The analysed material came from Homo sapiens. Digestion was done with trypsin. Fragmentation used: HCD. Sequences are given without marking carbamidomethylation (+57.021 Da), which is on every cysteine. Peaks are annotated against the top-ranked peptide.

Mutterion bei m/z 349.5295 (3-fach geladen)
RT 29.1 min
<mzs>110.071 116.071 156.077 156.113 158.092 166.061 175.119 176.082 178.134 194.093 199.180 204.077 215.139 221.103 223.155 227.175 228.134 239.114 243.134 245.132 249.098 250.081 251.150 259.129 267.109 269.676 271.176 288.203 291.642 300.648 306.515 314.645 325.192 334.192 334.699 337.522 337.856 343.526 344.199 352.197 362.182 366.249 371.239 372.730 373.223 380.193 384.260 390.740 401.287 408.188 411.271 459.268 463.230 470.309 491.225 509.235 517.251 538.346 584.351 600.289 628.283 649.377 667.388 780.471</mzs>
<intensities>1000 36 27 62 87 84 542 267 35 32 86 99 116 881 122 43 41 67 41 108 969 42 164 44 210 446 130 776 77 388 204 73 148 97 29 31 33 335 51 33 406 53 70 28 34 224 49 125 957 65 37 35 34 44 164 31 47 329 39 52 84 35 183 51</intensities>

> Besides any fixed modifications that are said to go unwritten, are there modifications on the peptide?
No.

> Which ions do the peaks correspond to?
110.071 immonium H, 249.098 b2-H2O, 401.287 y3, 288.203 y2, 175.119 y1, 269.676 y4++, 362.182 b3-H2O, 343.526 precursor-H2O+++, 538.346 y4, 380.193 b3, 267.109 b2, 306.515 y7+++, 667.388 y5, 491.225 b4-H2O, 251.150 HL internal, 325.192 y5-H2O++, 271.176 y2-NH3, 390.740 y6++, 223.155 HL-CO internal, 215.139 LE-CO internal, 158.092 y1-NH3, 199.180 LL-CO internal, 628.283 b5-H2O, 314.645 b5-H2O++, 239.114 a2, 780.471 y6, 384.260 y3-NH3, 517.251 HLEH internal, 227.175 LL internal, 243.134 LE internal, 649.377 y5-H2O, 459.268 y7++, 352.197 a3, 509.235 b4

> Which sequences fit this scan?
EHLEHLLR
Conf.: 0.99